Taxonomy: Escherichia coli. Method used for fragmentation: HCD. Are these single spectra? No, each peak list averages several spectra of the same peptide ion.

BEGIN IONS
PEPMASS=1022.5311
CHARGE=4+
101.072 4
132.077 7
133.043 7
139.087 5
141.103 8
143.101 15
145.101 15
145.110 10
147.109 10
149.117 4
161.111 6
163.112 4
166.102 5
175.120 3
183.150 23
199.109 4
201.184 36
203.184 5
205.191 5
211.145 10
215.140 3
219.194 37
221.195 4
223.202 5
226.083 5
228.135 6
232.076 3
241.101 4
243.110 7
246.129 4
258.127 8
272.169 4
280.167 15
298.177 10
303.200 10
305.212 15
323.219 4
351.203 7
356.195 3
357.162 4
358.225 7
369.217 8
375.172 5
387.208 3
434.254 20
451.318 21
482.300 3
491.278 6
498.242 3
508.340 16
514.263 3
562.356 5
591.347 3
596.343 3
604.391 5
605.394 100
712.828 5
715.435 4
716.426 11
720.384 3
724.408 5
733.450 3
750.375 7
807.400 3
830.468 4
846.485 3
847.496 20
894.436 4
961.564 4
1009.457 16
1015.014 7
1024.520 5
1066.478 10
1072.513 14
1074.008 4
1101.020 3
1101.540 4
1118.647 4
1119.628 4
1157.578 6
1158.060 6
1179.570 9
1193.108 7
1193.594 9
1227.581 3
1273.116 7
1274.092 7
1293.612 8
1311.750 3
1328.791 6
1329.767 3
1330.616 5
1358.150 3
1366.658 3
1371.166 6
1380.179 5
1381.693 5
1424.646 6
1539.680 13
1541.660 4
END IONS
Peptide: [iTRAQ8plex]-EGVC[Carbamidomethyl]GSDGLNMN[Deamidated]GK[iTRAQ8plex]N[Deamidated]GLAC[Carbamidomethyl]ITPISALNQPGK[iTRAQ8plex], probability 99%
Modifications: an iTRAQ 8-plex tag on the N-terminus, carbamidomethylation on C4, deamidation on N12, an iTRAQ 8-plex tag on K14, deamidation on N15, carbamidomethylation on C19 and an iTRAQ 8-plex tag on K31
Molecular formula: C151[13C]21H288N47[15N]3O57S3
Bond coverage: 25 of 30
Species: Escherichia coli
Stretches of unproven order: V3-C4, G13-K14, P22-I23, S24-L26
Fragment ions: 101.072 [Q immonium], 133.043 [C(cam) immonium], 183.150 [int(PI-CO)], 199.109 [int(TP)], 211.145 [int(PI)], 215.140 [int(IT)], 228.135 [int(LN)], 232.076 [int(AC[Carbamidomethyl])], 243.110 [int(NQ)], 280.167 [int(PIS-H2O)], 298.177 [int(PIS)], 303.200 [y3^2], 305.212 [intact tag], 356.195 [int(LNQ)], 357.162 [int(C[Carbamidomethyl]IT-H2O)], 369.217 [int(PISA)], 375.172 [int(C[Carbamidomethyl]IT)], 434.254 [b1], 451.318 [y1], 482.300 [int(PISAL)], 491.278 [b2], 508.340 [y2], 562.356 [a3], 596.343 [int(PISALN)], 605.394 [y3], 715.435 [y11^2], 716.426 [y4-NH3], 720.384 [int(N[Deamidated]GK[iTRAQ8plex]N[Deamidated])], 733.450 [y4], 750.375 [b4], 807.400 [b5], 830.468 [y5-NH3], 847.496 [y5], 894.436 [b6], 1009.457 [b7], 1015.014 [b14^2], 1066.478 [b8], 1072.513 [b15^2], 1101.020 [b16^2], 1101.540 [b16^2 isotope], 1118.647 [y8], 1157.578 [b17^2], 1179.570 [b9], 1193.108 [b18^2], 1193.594 [b18^2 isotope], 1273.116 [b19^2], 1293.612 [b10], 1311.750 [y10-NH3], 1328.791 [y10], 1371.166 [b21-H2O^2], 1380.179 [b21^2], 1424.646 [b11], 1539.680 [b12]